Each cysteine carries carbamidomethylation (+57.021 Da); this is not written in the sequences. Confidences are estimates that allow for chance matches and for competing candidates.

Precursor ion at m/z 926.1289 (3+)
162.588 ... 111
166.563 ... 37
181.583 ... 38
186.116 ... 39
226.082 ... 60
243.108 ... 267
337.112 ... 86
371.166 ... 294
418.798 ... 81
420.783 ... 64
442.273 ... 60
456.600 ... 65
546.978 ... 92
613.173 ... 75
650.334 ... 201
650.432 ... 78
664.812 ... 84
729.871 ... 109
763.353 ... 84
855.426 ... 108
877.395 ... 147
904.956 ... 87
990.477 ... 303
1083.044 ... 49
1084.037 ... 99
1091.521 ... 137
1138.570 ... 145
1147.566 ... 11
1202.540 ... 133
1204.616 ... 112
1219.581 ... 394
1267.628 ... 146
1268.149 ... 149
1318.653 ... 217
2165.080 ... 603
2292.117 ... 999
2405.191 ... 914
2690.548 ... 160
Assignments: nothing assigned
Suggested sequence: no peptide assigned

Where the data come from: Sampled organism(s): Carassius carassius. The sample: material: brain; extract: phosphopeptides (TiO2 enrichment). Digestion protease: trypsin. Spectra from Q Exactive.